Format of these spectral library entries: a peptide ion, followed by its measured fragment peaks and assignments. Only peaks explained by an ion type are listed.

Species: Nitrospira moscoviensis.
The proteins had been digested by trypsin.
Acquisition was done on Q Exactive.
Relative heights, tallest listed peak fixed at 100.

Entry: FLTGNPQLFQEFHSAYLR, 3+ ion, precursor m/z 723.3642
175.117	47	y1
226.117	93	int. PQ
233.163	100	a2
261.158	52	b2
339.200	30	int. PQL
609.330	50	y5
746.396	35	y6
818.413	39	y13(2+)
893.457	47	y7
1022.496	34	y8
1150.565	37	y9
1297.620	71	y10
1410.709	52	y11
Estimated confidence: almost certain

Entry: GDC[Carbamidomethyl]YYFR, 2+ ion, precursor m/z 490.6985
112.087	12	imm. R-NH3
120.080	100	imm. F
133.042	57	imm. C(cam)
136.075	42	imm. Y
145.060	15	a2
158.091	20	y1-NH3
173.055	17	b2
175.118	69	y1
305.160	7	y2-NH3
322.185	20	y2
485.250	52	y3
648.312	33	y4
808.337	13	y5
Estimated confidence: almost certain